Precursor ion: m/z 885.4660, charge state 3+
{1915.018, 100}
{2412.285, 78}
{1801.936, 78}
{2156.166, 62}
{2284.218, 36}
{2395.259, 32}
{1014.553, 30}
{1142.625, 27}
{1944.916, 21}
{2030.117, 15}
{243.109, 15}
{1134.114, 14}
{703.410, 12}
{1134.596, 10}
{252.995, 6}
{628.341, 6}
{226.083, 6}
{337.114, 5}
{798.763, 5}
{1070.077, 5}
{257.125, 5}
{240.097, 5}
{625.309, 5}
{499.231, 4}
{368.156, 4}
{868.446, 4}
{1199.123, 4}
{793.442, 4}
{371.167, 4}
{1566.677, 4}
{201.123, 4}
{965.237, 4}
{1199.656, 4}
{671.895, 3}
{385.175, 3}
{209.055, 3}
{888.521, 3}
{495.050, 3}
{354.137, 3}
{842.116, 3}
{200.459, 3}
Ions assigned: 1915.018 is y17, 2412.285 is y21, 1801.936 is y16, 2156.166 is y19, 2284.218 is y20, 2395.259 is y21-NH3, 1014.553 is y18²⁺, 1142.625 is y20²⁺, 243.109 is b2, 1134.114 is y20-NH3²⁺, 703.410 is y6, 226.083 is b2-NH3, 1070.077 is y19-NH3²⁺, 257.125 is int(QQ), 499.231 is b4, 793.442 is y14²⁺, 371.167 is b3, 201.123 is int(IS), 671.895 is y12²⁺, 354.137 is b3-NH3
Putative peptide: NQQQQIISEQDRGLEALSSIIQR
Confidence: strong
Modifications: none
Elemental formula: C110H188N36O40
Precursor error: -0.8 ppm
Share of listed intensity explained: 81%
Bond coverage: 9 of 22
Protein: t-SNARE coiled-coil homology domain-containing protein (NEMVEDRAFT_v1g245317, A7SHI7)
Position in protein: 201-223
Protein's organism: Nematostella vectensis
Neutral mass: 2653.376 Da
Residues whose order the peaks leave open: N1-Q2, S8-E9, Q10-D11, R12-L17, S18-R23

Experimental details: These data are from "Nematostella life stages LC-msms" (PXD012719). The biological material was derived from Nematostella vectensis. Proteolysis: trypsin. Acquired on Q Exactive. Peaks come from MaxQuant's processed lists, in which most multiply charged fragments are given as 1+.